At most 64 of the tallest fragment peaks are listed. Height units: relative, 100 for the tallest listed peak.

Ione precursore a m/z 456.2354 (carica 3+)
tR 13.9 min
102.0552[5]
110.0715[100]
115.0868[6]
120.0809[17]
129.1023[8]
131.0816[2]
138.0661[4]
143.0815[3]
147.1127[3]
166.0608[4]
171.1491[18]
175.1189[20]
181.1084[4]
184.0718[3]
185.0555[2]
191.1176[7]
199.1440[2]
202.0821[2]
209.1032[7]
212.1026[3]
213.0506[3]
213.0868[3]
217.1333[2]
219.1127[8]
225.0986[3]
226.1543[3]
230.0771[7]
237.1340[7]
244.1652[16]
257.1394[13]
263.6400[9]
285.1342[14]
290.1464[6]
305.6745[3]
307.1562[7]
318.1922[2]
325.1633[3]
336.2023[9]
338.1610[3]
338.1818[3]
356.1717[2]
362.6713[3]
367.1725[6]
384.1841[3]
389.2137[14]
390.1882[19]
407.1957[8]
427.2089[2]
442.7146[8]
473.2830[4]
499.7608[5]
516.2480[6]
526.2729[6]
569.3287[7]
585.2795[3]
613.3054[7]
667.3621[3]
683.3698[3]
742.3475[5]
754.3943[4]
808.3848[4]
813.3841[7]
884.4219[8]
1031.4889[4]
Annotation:
* 175.1189 = y1
* 290.1464 = y2
* 389.2137 = y3
* 526.2729 = y4
* 263.6400 = y4(2+)
* 613.3054 = y5
* 307.1562 = y5(2+)
* 742.3475 = y6
* 813.3841 = y7
* 407.1957 = y7(2+)
* 884.4219 = y8
* 442.7146 = y8(2+)
* 1031.4889 = y9
* 516.2480 = y9(2+)
* 390.1882 = y10(3+)
* 199.1440 = b2
* 336.2023 = b3
* 754.3943 = b7
* 362.6713 = y6-H2O(2+)
* 318.1922 = b3-H2O
* 171.1491 = a2
* 115.0868 = int(AA-CO)
* 143.0815 = int(AA)
* 191.1176 = int(FA-CO)
* 219.1127 = int(FA)
* 225.0986 = int(SH)
* 237.1340 = int(VH)
* 257.1394 = int(HF-CO)
* 285.1342 = int(HF)
* 356.1717 = int(HFA)
* 427.2089 = int(HFAA)
* 102.0552 = imm(E)
* 110.0715 = imm(H)
* 120.0809 = imm(F)
Peptide call: VVHFAAESHVDR
Probability: 99%
Modified residues: none
Chemical formula: C60H91N19O18
Cleavages seen: 10 of 11
Neutral mass: 1365.684 Da
Residues the ladder does not order: none

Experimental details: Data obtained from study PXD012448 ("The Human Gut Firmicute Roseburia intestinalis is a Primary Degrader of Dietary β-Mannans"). Biological source: Roseburia intestinalis L1-82. The sample: strain: L1-82; genome: PRJNA30005; medium: YCFA with 0.5% acetylated galactoglucomannan; time: mid-exponential phase. Cleavage enzyme: trypsin. Acquisition: HCD on Q Exactive.